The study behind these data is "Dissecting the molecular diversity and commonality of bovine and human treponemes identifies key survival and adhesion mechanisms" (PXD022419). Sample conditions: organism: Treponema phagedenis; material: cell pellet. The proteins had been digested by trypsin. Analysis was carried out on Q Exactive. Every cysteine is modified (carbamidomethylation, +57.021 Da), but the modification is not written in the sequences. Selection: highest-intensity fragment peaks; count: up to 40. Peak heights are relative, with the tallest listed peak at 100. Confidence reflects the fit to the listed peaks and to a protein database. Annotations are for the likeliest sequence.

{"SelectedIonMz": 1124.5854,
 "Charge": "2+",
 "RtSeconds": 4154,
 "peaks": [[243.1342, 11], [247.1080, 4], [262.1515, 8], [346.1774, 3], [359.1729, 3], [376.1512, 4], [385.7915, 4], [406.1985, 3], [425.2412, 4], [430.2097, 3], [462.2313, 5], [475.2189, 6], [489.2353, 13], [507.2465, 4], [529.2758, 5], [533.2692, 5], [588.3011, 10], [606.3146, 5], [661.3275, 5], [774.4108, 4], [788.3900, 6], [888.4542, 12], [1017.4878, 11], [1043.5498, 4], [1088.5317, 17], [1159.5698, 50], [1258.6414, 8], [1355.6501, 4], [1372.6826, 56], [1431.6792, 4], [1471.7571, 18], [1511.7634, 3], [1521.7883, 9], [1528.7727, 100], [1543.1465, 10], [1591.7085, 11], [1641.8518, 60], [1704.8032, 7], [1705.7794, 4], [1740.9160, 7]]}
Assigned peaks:
* 262.1515 = y2
* 462.2313 = y4
* 533.2692 = y5
* 661.3275 = y6
* 774.4108 = y7
* 888.4542 = y8
* 1017.4878 = y9
* 1088.5317 = y10
* 1159.5698 = y11
* 1258.6414 = y12
* 1372.6826 = y13
* 1471.7571 = y14
* 1528.7727 = y15
* 1641.8518 = y16
* 1740.9160 = y17
* 243.1342 = b2
* 406.1985 = b3
* 507.2465 = b4
* 606.3146 = b5
* 1355.6501 = y13-NH3
* 489.2353 = b4-H2O
* 588.3011 = b5-H2O
Sequences that fit:
* LEYTVIGVNVAAENLQAAESR at M+1 (0.90)
PTMs: none
Calculated mass: 2246.1543 Da
Intensity explained: 82%
Backbone bonds with an ion: 17 of 20
Order not shown by the fragments: L1-E2, A18-E19, S20-R21